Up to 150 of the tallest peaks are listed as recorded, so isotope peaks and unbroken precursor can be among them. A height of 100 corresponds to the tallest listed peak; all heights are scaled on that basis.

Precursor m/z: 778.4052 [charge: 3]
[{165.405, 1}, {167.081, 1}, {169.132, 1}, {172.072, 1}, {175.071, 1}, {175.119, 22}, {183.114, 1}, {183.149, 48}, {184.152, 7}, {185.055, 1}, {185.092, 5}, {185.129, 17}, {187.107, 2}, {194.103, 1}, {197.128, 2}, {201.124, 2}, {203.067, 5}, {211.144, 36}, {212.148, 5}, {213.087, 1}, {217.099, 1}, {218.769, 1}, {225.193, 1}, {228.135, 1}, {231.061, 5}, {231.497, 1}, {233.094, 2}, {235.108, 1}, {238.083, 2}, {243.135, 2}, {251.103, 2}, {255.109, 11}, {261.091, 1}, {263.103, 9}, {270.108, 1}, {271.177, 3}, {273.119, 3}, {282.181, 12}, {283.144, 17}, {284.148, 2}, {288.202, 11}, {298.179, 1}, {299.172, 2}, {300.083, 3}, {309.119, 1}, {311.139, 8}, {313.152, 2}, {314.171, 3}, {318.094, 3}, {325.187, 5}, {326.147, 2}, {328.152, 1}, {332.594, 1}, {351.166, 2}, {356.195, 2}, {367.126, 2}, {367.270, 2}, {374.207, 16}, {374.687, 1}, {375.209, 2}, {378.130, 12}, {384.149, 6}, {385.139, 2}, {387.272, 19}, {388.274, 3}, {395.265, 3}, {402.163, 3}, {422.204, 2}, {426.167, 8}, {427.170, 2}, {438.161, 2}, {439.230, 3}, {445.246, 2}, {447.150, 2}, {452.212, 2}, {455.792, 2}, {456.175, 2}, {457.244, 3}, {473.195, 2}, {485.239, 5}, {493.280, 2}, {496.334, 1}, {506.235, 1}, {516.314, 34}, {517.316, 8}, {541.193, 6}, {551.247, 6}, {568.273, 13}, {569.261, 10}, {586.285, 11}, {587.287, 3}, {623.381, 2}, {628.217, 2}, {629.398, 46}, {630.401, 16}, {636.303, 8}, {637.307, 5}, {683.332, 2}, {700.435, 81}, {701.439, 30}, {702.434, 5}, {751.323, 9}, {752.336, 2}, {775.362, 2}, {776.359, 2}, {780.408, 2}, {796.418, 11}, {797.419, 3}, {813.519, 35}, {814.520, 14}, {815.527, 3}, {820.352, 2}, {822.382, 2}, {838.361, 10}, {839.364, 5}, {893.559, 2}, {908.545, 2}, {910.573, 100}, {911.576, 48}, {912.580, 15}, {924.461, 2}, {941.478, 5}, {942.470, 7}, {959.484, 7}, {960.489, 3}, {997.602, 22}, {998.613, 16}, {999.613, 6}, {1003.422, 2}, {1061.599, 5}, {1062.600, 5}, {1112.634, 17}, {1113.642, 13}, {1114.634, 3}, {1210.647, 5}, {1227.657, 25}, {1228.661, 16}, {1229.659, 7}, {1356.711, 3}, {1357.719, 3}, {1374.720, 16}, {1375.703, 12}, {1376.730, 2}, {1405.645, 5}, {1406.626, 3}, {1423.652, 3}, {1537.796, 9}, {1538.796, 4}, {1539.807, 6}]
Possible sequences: {"ALNGTEPIYFDDSPLALEVIR": 0.99}
Modifications: none
Calculated monoisotopic mass: 2332.1951 Da
Precursor error: -0.6 ppm
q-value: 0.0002
Measured neutral mass: 2332.194 Da
Order not fixed by the main ion series: A1-L2
Annotation: {"175.119": "y1", "288.202": "y2", "387.272": "y3", "516.314": "y4", "629.398": "y5", "700.435": "y6", "813.519": "y7", "910.573": "y8", "455.792": "y8^2", "997.602": "y9", "1112.634": "y10", "1227.657": "y11", "1374.720": "y12", "1537.796": "y13", "185.129": "b2", "299.172": "b3", "356.195": "b4", "457.244": "b5", "586.285": "b6", "683.332": "b7", "796.418": "b8", "959.484": "b9", "1423.652": "b13", "1356.711": "y12-H2O", "439.230": "b5-H2O", "568.273": "b6-H2O", "569.261": "b6-NH3", "941.478": "b9-H2O", "1406.626": "b13-NH3", "271.177": "a3", "167.081": "int(SP-H2O)", "172.072": "int(NG)", "175.071": "int(DS-CO)", "183.149": "int(PI-CO)", "185.055": "int(DS-H2O)", "185.092": "int(SP)", "203.067": "int(DS)", "211.144": "int(PI)", "228.135": "int(LN)", "231.061": "int(DD)", "235.108": "int(FD-CO)", "243.135": "int(LE)", "255.109": "int(NGT-H2O)", "263.103": "int(FD)", "273.119": "int(NGT)", "282.181": "int(PLA)", "283.144": "int(YF-CO)", "298.179": "int(SPL)", "300.083": "int(DDS-H2O)", "311.139": "int(YF)", "314.171": "int(ALE)", "318.094": "int(DDS)", "328.152": "int(TEP)", "374.207": "int(PIY)", "378.130": "int(FDD)", "395.265": "int(PLAL)", "402.163": "int(NGTE)", "426.167": "int(YFD)", "541.193": "int(YFDD)", "623.381": "int(PLALEV)", "636.303": "int(PIYFD)", "751.323": "int(PIYFDD)", "184.152": "int(PI-CO)+i", "212.148": "int(PI)+i", "284.148": "int(YF-CO)+i", "375.209": "int(PIY)+i", "388.274": "y3+i", "427.170": "int(YFD)+i", "517.316": "y4+i", "587.287": "b6+i", "630.401": "y5+i", "637.307": "int(PIYFD)+i", "701.439": "y6+i", "702.434": "y6+2i", "752.336": "int(PIYFDD)+i", "797.419": "b8+i", "814.520": "y7+i", "815.527": "y7+2i", "911.576": "y8+i", "912.580": "y8+2i", "960.489": "b9+i", "998.613": "y9+i", "999.613": "y9+2i", "1113.642": "y10+i", "1114.634": "y10+2i", "1228.661": "y11+i", "1229.659": "y11+2i", "1357.719": "y12-H2O+i", "1375.703": "y12+i", "1538.796": "y13+i", "1539.807": "y13+2i"}

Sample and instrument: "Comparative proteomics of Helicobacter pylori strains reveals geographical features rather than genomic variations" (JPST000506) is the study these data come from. The sample: organism: Helicobacter pylori. The digesting enzyme was trypsin.